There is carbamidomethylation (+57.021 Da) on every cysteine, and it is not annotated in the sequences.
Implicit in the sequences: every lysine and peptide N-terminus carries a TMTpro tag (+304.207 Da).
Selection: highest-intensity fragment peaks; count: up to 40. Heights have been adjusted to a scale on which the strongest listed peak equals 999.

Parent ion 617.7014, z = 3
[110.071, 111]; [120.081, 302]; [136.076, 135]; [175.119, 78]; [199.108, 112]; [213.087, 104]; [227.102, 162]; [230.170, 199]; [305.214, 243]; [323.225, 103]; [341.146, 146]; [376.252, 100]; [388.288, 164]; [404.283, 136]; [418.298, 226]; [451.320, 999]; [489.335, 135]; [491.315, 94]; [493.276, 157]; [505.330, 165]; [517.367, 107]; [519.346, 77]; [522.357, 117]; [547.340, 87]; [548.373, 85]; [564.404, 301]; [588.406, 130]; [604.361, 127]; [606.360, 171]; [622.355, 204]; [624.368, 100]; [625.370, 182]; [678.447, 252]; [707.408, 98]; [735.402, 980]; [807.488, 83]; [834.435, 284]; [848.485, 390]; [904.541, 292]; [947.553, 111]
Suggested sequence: GMLEIVPENIK
Confidence: 0.99
Mods: only the fixed ones
Elemental formula: C71[13C]14H145N15[15N]4O23S
Bonds covered: 9 of 10
Protein match: Nuclear receptor corepressor 1 (Ncor1, Q60974)
Location: 1427-1437
Species: Mus musculus
Observed mass: 1850.082 Da
Peak assignments:
- 451.320: y(1)
- 564.404: y(2)
- 678.447: y(3)
- 807.488: y(4)
- 904.541: y(5)
- 493.276: b(2)
- 606.360: b(3)
- 735.402: b(4)
- 848.485: b(5)
- 947.553: b(6)
- 707.408: a(4)
- 199.108: int PE-CO
- 227.102: int PE
- 341.146: int PEN
- 305.214: intact tag

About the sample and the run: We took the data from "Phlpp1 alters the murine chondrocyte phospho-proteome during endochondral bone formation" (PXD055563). The specimen is from Mus musculus. Peptides were generated by digestion with trypsin. Spectra were acquired on Orbitrap Fusion Lumos.